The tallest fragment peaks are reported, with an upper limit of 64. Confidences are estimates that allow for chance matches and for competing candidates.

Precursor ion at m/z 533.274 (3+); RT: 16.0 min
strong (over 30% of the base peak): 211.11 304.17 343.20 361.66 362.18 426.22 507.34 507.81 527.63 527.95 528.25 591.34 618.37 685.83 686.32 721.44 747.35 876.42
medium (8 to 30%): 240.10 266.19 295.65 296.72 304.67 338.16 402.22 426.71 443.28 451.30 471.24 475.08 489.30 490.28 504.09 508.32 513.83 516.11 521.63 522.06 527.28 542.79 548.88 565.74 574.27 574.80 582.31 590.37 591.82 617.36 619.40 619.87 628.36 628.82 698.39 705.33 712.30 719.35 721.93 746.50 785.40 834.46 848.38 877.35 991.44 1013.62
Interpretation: ARDKFEEDRIYR (prob. 0.99)
Modifications: none
Formula: C69H108N22O22
Calculated mass: 1596.8009 Da
Share of listed intensity explained: 38%
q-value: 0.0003
Protein: Acetyl-CoA carboxylase 1 (ACACA, Q13085)
Neutral mass: 1596.800 Da
Residues whose order the peaks leave open: A1-R2
Fragment matches: precursor-H2O+++ 527.63 | y4++ 304.17 | b5 618.37 | y6++ 426.22 | b6 747.35 | y10++ 686.32 | b2-NH3 211.11 | b7 876.42 | b3 343.20 | y3 451.30 | y9++ 628.36 | y2 338.16 | a4 443.28 | b8 991.44 | y5-NH3 705.33 | b9++ 574.27 | b7 isotope 877.35 | b11++ 712.30 | y4-NH3 or a5 590.37 | b4 471.24 | y6-NH3 834.46

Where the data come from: organism=Homo sapiens. Proximity labeling with split TurboID in HEK293A cells co-transfected with NTD-RRP1B and CTD-PP1g, labeled with biotin for 4 h, to identify proteins near the RRP1B–PP1γ complex. Biotinylated proteins were affinity-purified and either digested on-bead or separated by SDS-PAGE. The sample: strain: HEK293A; material: cells; genotype: co-transfected NTD-RRP1B and CTD-PP1g split TurboID; treatment: biotin labeling; time: 4 h biotin labeling; extract: streptavidin affinity purification, on-bead digestion. Proteins were subjected to digestion with trypsin. Run on LTQ Orbitrap, fragmented with HCD. Fragment tolerance: 0.5 m/z.